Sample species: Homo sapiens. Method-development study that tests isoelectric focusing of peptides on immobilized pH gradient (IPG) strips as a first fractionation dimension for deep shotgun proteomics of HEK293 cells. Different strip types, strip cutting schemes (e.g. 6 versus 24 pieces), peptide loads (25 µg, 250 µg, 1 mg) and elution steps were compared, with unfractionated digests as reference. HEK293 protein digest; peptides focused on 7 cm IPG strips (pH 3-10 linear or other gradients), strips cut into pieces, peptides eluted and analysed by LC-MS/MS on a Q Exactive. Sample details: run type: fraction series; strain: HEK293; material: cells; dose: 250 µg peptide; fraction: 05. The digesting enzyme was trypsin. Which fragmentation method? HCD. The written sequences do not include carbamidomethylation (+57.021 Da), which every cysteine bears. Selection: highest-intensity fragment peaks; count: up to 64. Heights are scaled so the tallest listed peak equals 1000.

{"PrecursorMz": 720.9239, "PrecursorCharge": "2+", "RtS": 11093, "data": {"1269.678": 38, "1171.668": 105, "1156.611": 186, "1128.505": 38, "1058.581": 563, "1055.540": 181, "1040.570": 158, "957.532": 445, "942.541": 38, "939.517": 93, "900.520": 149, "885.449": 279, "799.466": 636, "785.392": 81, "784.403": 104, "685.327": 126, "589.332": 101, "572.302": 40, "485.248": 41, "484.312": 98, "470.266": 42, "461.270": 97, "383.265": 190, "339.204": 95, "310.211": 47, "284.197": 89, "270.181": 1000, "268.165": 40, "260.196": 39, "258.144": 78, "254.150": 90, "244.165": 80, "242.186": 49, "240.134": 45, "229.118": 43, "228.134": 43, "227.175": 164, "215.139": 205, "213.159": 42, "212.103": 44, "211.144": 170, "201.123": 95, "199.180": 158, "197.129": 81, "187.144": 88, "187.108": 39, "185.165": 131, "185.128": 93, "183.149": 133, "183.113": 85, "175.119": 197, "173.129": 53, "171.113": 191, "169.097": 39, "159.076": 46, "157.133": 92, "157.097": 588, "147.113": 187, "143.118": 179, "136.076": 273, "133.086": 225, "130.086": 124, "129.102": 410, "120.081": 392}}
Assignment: [Carbamyl]-LLITGTPLQNSLK
Match confidence: 99%
Precursor error: -1.1 ppm
Fragment matches: [(270.181, "b2"), (799.466, "y7"), (157.097, "b1"), (1058.581, "y10"), (957.532, "y9"), (129.102, "a1"), (215.139, "internal IT"), (383.265, "b3"), (147.113, "y1"), (211.144, "internal PL"), (227.175, "internal LI"), (199.180, "internal LI-CO"), (1040.570, "y10-H2O"), (900.520, "y8"), (183.149, "internal PL-CO"), (130.086, "y1-NH3"), (1171.668, "y11"), (589.332, "y5"), (484.312, "b4"), (461.270, "y4"), (339.204, "internal PLQ"), (201.123, "internal SL"), (939.517, "y9-H2O"), (187.144, "internal IT-CO"), (183.113, "internal SL-H2O"), (197.129, "internal IT-H2O"), (173.129, "internal SL-CO"), (242.186, "a2"), (159.076, "internal TG"), (470.266, "y9-H2O^2+"), (572.302, "y5-NH3"), (260.196, "y2")]